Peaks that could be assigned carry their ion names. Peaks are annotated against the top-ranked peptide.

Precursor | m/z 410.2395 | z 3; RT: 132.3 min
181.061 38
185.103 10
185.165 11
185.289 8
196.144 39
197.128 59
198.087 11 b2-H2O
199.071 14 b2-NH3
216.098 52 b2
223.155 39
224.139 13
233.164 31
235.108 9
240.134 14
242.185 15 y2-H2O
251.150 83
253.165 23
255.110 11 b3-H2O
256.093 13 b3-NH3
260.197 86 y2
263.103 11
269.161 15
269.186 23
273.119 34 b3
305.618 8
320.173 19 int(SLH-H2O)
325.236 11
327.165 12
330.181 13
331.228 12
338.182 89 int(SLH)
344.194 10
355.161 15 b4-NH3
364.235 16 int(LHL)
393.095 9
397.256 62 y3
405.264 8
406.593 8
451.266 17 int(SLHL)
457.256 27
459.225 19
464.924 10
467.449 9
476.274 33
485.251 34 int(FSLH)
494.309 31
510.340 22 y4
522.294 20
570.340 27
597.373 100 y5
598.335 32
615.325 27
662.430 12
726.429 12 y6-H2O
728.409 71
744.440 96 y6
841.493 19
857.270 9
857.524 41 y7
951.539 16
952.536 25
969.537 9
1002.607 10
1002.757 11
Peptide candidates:
1. SQGVLFSLHLK	0.99
PTMs: none
Molecular formula: C57H93N15O15
Theoretical neutral mass: 1227.6976 Da
Cleavages seen: 8 of 10
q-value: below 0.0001
Taxon: Chlorobaculum tepidum
Neutral mass: 1227.697 Da

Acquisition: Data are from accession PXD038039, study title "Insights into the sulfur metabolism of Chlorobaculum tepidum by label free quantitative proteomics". Taxon: Chlorobaculum tepidum TLS. The sample: material: whole cell lysate; time: 40 hours post incubation. The protease here was trypsin. Tandem mass spectra were obtained by HCD.